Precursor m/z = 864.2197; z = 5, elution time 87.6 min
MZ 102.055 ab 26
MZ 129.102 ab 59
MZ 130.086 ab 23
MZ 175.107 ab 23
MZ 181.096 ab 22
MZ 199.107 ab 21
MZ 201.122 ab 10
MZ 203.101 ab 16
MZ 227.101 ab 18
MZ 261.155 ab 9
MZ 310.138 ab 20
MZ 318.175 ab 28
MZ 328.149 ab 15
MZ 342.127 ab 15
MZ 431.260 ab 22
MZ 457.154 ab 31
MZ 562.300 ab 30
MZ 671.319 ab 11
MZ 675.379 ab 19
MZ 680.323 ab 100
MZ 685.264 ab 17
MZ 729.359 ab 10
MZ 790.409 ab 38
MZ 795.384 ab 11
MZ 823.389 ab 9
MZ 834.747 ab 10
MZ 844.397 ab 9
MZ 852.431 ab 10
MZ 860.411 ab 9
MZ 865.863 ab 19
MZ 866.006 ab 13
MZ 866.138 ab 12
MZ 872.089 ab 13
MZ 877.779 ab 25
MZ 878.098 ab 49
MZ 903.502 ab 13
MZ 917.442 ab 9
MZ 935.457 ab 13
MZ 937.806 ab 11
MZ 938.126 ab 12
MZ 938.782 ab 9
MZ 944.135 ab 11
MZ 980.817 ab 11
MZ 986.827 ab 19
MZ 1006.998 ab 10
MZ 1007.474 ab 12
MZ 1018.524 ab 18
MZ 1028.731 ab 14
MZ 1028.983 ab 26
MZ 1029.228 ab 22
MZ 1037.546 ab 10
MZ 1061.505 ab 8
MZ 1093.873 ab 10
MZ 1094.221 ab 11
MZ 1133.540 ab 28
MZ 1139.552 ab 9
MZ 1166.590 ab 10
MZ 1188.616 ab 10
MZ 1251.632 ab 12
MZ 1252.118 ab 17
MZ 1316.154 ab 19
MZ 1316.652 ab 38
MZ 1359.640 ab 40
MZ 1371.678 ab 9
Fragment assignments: 102.06 imm. E | 129.10 y1-H2O | 130.09 y1-NH3 | 181.10 int PT-H2O | 199.11 int PT | 227.10 int EP | 261.16 y2 | 310.14 int EPT-H2O | 318.18 y3 | 328.15 int EPT | 342.13 int PED | 431.26 y4 | 457.15 int PEDD | 562.30 y5 | 671.32 y12-H2O++ | 675.38 y6 | 680.32 y12++ | 685.26 int PEDDLD | 729.36 b13-NH3++ | 790.41 y7 | 795.38 b14++ | 834.75 b22+++ | 844.40 b7-NH3 | 877.78 b23+++ | 903.50 y8 | 986.83 b26+++ | 1018.52 y9 | 1061.51 b9 | 1133.54 y10 | 1251.63 b22++ | 1316.15 b23++ | 1316.65 b23++ 13C | 1359.64 y12
Putative peptide: KIFDIDEAEEGVKDLKIESDVQEPTEPEDDLDIMLGNK
Confidence in the match: strong
Chemical formula: C186H298N44O71S; Theoretical neutral mass: 4316.0781 Da; Mass error: -3.7 ppm; Bonds covered: 14 of 37; From protein: Eukaryotic translation initiation factor 2 subunit 2 (EIF2S2, P20042); Protein positions: 87-124; Observed mass: 4316.062 Da; Order not shown by the fragments: K1-E9, E10-D14, L15-Q22, P24-E26, P27-E28, N37-K38

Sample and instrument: Sample origin: Homo sapiens. Conditions of this sample: extract: whole proteome; method: triplex SILAC (light/medium/heavy), basic reversed-phase fractionation, Q Exactive; silac mix: light lenalidomide 1 uM, medium lenalidomide 10 uM, heavy DMSO; fraction: 20. Cleaved with trypsin. Precursor fragmentation: HCD.